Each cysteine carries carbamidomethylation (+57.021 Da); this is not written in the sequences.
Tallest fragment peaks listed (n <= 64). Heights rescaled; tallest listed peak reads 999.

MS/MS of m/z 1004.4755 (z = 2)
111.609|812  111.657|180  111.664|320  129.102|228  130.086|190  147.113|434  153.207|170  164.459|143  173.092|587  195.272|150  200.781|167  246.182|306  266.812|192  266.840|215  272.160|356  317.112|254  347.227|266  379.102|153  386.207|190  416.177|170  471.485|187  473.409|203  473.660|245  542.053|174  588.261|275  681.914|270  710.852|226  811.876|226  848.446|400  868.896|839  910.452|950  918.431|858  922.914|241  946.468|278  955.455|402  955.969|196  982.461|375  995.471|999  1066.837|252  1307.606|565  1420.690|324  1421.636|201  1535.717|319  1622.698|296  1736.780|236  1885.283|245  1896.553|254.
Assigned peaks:
y1 147.113
y2 246.182
y3 347.227
y7 848.446
y11 1307.606
y12 1420.690
y12++ 710.852
y13 1535.717
y14++ 811.876
y15 1736.780
y15++ 868.896
y16++ 918.431
b2 173.092
b3 272.160
b4 386.207
b6 588.261
y1-H2O 129.102
y1-NH3 130.086
b17-NH3++ 922.914
precursor-H2O++ 995.471
internal VNSD 416.177
Ranked matches:
1) TAVNSDLSQEDERSETVK (0.99)
Modified residues: none
Intensity explained: 53%
Backbone bonds with an ion: 10 of 17

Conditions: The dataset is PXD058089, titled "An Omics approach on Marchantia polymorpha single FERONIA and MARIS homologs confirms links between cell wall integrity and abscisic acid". Biological source: Marchantia polymorpha. Conditions of this sample: run type: fraction series; material: thallus with rhizoids; pooled conditions: Tak-1, Tak-2, Mpfer-1, Mpmri-1; extract: strong cation exchange fractionation; fraction: SCX fraction 5. For digestion, trypsin was used. Precursors were fragmented using HCD; instrument: Q Exactive Plus.